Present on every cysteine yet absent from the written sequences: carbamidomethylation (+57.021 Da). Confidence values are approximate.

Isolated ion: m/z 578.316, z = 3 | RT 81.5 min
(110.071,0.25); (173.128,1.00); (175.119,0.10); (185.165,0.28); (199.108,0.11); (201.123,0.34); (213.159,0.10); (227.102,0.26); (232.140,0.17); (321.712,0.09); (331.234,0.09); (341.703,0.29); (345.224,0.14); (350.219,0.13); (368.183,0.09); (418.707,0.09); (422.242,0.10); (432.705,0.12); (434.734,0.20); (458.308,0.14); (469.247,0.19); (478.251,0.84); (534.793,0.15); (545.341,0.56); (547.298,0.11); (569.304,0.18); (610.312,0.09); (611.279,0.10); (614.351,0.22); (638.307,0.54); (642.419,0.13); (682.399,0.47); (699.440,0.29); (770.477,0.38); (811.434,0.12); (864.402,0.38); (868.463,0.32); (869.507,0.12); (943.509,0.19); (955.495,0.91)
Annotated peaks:
m/z 331.234: y3 +LAK
m/z 642.419: y6 +PTL
m/z 321.712: y6^2+
m/z 699.440: y7 +G
m/z 770.477: y8 +A
m/z 213.159: b2 +IV
m/z 350.219: b3 +H
m/z 638.307: b6 +AGC
m/z 368.183: b7^2+ +P
m/z 864.402: b8 +E
m/z 432.705: b8^2+
m/z 201.123: y2-17
m/z 185.165: a2
m/z 610.312: a6
m/z 110.071: immonium H
Candidate: IVHAGCPEVAGPTLLAK
P(correct): 0.99
Modified residues: only the fixed ones
Formula: C77H129N21O22S
Theoretical neutral mass: 1731.9342 Da
Matched intensity: 32%
Bond coverage: 9 of 16
Taxon: Mus musculus

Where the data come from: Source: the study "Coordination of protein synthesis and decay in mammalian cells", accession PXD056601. Derived from Mus musculus. Digestion protease: trypsin. Run on Orbitrap Exploris 480, fragmented with HCD.